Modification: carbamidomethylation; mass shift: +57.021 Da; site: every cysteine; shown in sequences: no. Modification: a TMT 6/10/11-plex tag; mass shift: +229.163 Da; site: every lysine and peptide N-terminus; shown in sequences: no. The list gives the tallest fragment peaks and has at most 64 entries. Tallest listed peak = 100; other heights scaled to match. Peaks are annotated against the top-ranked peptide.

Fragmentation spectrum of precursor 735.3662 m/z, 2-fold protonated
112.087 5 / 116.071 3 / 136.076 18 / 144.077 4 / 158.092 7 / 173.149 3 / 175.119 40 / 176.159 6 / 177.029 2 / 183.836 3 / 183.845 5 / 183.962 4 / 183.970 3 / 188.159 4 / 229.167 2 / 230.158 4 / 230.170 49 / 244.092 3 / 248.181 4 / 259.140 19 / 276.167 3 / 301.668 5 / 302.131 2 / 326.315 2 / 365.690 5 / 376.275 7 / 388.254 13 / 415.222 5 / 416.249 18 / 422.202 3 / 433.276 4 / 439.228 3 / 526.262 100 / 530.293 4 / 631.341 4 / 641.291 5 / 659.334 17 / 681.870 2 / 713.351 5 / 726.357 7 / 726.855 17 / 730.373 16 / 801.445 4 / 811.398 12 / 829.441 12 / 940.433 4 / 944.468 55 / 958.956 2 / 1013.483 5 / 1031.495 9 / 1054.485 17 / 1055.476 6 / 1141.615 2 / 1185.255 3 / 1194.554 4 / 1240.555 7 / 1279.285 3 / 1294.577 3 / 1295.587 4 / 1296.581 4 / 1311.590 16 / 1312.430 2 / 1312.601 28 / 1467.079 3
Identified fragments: 526.262: y4 | 944.468: b6 | 230.170: intact tag | 175.119: y1 | 259.140: y2-17 | 416.249: b1 | 136.076: imm Y | 1054.485: y9 | 726.855: parent-17^2+ | 659.334: b3 | 730.373: b4 | 388.254: a1 | 829.441: b5 | 811.398: y7 | 1031.495: b7 | 158.092: y1-17 | 726.357: parent-18^2+ | 112.087: imm R-17 | 641.291: y5 | 1013.483: b7-18 | 713.351: b4-17 | 530.293: b2 | 1194.554: b8 | 940.433: y8 | 631.341: a3 | 801.445: a5 | 276.167: y2 | 422.202: y3-17 | 244.092: int(NE) | 439.228: y3
Possible identities:
* WNEAVDSYTR, 0.99
Formula: C62[13C]4H97N16[15N]O21; Calculated monoisotopic mass: 1468.7149 Da; Share of listed intensity explained: 75%

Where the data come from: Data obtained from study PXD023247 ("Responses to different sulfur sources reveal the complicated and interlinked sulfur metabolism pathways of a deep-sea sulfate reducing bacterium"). Biological source: Oceanidesulfovibrio marinus. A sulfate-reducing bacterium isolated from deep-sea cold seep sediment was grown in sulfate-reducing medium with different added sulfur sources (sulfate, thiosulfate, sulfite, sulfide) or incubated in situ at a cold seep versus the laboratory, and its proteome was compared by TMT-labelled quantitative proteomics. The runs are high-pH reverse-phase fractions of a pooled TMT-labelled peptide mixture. Conditions of this sample: run type: fraction series; strain: CS1; material: cells. Protease for the digest: trypsin. These are HCD spectra acquired on Q Exactive Plus.